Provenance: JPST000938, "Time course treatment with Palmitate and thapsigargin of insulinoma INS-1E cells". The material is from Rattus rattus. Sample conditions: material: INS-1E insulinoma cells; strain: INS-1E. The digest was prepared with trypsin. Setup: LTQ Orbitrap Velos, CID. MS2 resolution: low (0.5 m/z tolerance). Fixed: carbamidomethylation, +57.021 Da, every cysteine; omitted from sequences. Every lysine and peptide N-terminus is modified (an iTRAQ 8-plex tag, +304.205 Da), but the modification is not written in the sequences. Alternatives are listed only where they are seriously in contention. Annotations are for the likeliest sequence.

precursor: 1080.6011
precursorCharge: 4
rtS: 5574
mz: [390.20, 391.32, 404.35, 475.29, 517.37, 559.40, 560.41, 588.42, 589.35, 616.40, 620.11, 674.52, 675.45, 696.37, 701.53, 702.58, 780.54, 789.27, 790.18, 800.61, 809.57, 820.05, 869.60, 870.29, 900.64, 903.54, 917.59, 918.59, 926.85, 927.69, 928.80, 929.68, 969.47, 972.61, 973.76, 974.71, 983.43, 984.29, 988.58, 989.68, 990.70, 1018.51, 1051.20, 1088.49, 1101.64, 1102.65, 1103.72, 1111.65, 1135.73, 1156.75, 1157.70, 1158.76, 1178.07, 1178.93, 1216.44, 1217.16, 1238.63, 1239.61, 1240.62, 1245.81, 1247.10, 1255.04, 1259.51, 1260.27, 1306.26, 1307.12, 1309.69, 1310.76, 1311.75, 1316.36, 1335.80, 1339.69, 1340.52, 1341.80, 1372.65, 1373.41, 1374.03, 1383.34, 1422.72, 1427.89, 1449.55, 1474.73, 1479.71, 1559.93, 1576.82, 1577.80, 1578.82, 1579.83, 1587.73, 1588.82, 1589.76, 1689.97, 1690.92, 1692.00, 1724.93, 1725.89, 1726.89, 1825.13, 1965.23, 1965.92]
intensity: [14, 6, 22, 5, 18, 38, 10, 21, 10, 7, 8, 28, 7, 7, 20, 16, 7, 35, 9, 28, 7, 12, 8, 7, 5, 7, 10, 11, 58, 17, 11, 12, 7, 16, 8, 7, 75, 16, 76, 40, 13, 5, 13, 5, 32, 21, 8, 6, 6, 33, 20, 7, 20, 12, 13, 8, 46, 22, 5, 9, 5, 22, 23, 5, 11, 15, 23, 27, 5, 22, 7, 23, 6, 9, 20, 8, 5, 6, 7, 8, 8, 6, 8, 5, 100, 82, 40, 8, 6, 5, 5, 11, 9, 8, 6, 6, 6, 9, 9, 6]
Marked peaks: {"559.40": "y(5)", "674.52": "y(6)", "917.59": "y(8)", "988.58": "y(9)", "1101.64": "y(10)", "1238.63": "y(11)", "620.11": "y(11)(2+)", "1309.69": "y(12)", "1422.72": "y(13)", "1479.71": "y(14)", "1576.82": "y(15)", "1689.97": "y(16)", "404.35": "b(1)", "517.37": "b(2)", "588.42": "b(3)", "701.53": "b(4)", "800.61": "b(5)", "1156.75": "b(8)", "820.05": "b(12)(2+)", "869.60": "b(13)(2+)", "926.85": "b(14)(2+)", "1965.23": "b(15)", "1259.51": "b(19)(2+)", "1372.65": "b(21)(2+)", "1449.55": "b(23)(2+)", "1559.93": "y(15)-17", "900.64": "a(6)", "789.27": "y(7) or y(15)(2+)", "983.43": "y(18)(2+) or b(15)(2+)", "589.35": "b(3) isotope", "675.45": "y(6) isotope", "989.68": "y(9) isotope", "1102.65": "y(10) isotope", "1157.70": "b(8) isotope", "1239.61": "y(11) isotope", "1577.80": "y(15) isotope", "1690.92": "y(16) isotope"}
Suggested sequence: VLALVQEVPRNDVNIYPEYILPGIAHLAQDDATIVR
P(correct): 0.99
Other candidates: -
Formula: C189[13C]7H316N51[15N]O57
Calculated mass: 4318.3632 Da
Precursor mass error: +2.8 ppm
Bond coverage: 22 of 35
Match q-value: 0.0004
Protein match: Phosphoinositide 3-kinase regulatory subunit 4 (Pik3r4, P0C0R5)
Location: 444-479
Measured neutral mass: 4318.375 Da
Residues whose order the peaks leave open: Q6-V8, P9-D12, Y16-Y19, Q29-D30, A32-R36